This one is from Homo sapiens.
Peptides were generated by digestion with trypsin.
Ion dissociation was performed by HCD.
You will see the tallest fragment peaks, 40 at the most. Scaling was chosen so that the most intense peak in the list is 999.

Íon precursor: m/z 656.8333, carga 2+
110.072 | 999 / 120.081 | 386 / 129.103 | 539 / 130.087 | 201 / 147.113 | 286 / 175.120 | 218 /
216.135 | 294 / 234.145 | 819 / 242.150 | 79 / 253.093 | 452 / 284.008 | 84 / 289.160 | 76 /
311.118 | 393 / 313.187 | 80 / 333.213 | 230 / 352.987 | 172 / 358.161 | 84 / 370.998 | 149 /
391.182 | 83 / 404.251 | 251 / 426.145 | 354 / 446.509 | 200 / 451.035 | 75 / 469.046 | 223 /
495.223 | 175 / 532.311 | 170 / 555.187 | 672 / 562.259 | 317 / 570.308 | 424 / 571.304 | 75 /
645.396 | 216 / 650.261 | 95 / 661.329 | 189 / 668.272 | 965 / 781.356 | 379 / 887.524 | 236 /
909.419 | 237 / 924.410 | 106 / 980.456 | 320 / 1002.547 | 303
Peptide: (ac)-MHDELLQAVSK (prob. 0.99)
Modifications: acetylation on the N-terminus
Calculated mass: 1311.6493 Da
Neutral mass: 1311.652 Da
Fragment matches: 110.072 is Imm-H, 129.103 is y1-H2O, 130.087 is y1-NH3, 147.113 is y1, 216.135 is y2-H2O, 234.145 is y2, 242.150 is internal LQ, 253.093 is internal HD, 311.118 is b2, 313.187 is internal LQA, 333.213 is y3, 358.161 is internal DEL, 391.182 is b6++, 404.251 is y4, 426.145 is b3, 495.223 is internal HDEL, 532.311 is y5, 555.187 is b4, 570.308 is y10++, 645.396 is y6, 650.261 is b5-H2O, 668.272 is b5, 781.356 is b6, 887.524 is y8, 909.419 is b7, 980.456 is b8, 1002.547 is y9